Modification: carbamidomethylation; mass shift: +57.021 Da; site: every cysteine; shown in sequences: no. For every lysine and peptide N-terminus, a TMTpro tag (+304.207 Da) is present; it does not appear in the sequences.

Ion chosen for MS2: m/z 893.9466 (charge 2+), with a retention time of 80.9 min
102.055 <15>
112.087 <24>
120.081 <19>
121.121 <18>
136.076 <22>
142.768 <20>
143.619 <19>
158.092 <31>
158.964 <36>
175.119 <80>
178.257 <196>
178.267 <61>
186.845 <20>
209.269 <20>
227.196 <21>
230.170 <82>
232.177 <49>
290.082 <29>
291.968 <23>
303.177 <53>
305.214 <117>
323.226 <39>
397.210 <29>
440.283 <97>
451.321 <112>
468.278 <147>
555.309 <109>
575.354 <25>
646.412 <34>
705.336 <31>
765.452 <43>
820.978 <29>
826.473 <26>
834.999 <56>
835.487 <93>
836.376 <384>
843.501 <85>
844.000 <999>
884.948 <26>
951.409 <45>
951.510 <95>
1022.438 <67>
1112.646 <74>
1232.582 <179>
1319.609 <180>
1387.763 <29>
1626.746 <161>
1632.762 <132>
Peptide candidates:
#1 YSPIADMLCEAGR: 99%
Mods: only the fixed ones
Elemental formula: C70[13C]7H124N18[15N]2O24S2
Theoretical neutral mass: 1785.8714 Da
Backbone bonds with an ion: 8 of 12
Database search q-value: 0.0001
Protein's organism: Mus musculus
Observed mass: 1785.879 Da
Order not shown by the fragments: P3-I4, L8-E10, A11-G12
Annotated peaks: 175.119 y1; 303.177 y3; 705.336 y6; 836.376 y7; 951.409 y8; 1022.438 y9; 1232.582 y11; 1319.609 y12; 468.278 b1; 555.309 b2; 765.452 b4; 951.510 b6; 158.092 y1-NH3; 440.283 a1; 884.948 precursor-H2O++; 397.210 int. PIAD; 102.055 E immonium; 112.087 R-NH3 immonium; 136.076 Y immonium; 305.214 cleaved tag

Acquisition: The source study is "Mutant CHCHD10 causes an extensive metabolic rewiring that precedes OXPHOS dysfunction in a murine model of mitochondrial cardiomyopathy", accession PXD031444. Species: Mus musculus. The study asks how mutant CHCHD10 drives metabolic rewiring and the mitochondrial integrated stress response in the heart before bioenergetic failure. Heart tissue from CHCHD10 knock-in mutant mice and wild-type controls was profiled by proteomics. The sample: material: heart. Proteins were subjected to digestion with trypsin. Tandem mass spectra were obtained on Orbitrap Fusion Lumos by means of HCD fragmentation.